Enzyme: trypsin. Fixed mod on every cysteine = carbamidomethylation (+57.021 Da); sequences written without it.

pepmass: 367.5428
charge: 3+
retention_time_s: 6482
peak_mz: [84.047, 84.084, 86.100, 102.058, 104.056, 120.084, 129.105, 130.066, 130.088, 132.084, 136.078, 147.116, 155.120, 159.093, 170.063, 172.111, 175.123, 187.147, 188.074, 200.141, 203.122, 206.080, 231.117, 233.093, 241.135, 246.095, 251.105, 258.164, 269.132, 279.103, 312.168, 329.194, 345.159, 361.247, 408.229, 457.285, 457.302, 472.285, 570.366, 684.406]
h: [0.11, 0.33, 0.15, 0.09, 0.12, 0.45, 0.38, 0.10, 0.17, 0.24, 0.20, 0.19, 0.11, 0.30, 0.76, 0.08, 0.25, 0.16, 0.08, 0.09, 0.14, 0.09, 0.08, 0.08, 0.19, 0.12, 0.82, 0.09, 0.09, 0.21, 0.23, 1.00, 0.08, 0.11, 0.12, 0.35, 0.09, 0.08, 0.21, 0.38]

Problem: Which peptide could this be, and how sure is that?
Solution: WVMNIKPGR
Estimated confidence: firm
Close rivals: nothing close

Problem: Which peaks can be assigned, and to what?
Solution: Imm-M 104.056, Imm-W 159.093, a2 258.164, y3-NH3 312.168, y3 329.194, int VMN 345.159, y7^2 408.229, y4 457.285, y5 570.366, y6 684.406

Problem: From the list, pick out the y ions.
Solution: y3, y4, y5, y6 and y7.

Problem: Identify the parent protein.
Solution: Large ribosomal subunit protein uL16 (rplP, P56041, Helicobacter pylori), residues 93 to 101.